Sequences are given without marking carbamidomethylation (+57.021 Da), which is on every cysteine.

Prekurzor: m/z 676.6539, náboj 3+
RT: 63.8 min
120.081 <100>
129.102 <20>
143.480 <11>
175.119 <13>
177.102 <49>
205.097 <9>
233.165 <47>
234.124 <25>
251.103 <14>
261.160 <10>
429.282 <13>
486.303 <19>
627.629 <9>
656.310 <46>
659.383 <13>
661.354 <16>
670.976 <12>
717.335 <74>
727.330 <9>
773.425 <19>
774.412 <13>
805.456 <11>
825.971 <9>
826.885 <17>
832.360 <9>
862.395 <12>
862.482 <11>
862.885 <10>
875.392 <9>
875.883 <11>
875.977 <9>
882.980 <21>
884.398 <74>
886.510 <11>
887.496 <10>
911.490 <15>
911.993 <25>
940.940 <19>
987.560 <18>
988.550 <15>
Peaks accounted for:
* 120.081 = immonium F
* 717.335 = y6
* 884.398 = y15(2+)
* 233.165 = a2
* 940.940 = y16(2+)
* 826.885 = y14(2+)
* 175.119 = y1
* 670.976 = p-NH3(3+)
* 875.883 = y15-NH3(2+)
* 261.160 = b2
* 832.360 = y7
* 627.629 = y16(3+)
* 875.392 = y15-H2O(2+)
Match: FLDTVVQLLEDPENMAR with a potassium ion in place of a proton (+37.956 Da) (unlocalised)
Est. probability: 40%

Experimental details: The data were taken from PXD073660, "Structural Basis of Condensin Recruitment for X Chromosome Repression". The sample originates from Caenorhabditis elegans. Experimental condition: treatment: BS3 cross-linking; dose: 0.5 mM BS3; extract: in-gel trypsin digest of cross-linked bands. Proteolysis: trypsin. Spectrometer: Orbitrap Ascend.